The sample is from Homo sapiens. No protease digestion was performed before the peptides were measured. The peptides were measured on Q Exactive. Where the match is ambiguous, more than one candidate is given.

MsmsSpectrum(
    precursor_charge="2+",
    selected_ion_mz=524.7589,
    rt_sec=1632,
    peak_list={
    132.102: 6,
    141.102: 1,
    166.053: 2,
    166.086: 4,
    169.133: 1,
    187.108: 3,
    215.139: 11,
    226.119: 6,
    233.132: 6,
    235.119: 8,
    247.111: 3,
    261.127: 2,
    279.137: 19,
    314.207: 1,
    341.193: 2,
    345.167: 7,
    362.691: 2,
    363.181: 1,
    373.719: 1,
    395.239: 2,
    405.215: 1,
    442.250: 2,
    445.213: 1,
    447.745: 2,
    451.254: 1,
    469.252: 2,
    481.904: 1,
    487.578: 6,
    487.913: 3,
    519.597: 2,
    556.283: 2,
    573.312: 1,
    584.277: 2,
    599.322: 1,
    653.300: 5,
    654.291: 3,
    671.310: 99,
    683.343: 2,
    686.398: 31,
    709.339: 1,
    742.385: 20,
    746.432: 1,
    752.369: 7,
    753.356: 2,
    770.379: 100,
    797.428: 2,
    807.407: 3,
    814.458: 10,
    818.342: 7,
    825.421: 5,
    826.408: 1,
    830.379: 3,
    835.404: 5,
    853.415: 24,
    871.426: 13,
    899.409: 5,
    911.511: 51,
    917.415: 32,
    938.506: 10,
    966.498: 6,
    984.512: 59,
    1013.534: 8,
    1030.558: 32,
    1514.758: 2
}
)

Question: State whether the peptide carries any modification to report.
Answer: Affirmative: oxidation on M8.

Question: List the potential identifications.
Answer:
1. SPRQSDVM(+15.99)I 0.99

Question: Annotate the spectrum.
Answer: 132.102: y1, 215.139: y2-CH4SO, 247.111: internal VM(+15.99), 261.127: y2-H2O, 279.137: y2, 314.207: y3-CH4SO, 341.193: b3, 469.252: b4, 556.283: b5, 584.277: internal PRQSD, 653.300: b6-H2O, 671.310: b6, 683.343: internal PRQSDV, 742.385: a7, 752.369: b7-H2O, 753.356: b7-NH3, 770.379: b7, 853.415: b8-CH4SO, 899.409: b8-H2O, 917.415: b8

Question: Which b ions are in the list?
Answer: b3, b4, b5, b6, b7 and b8.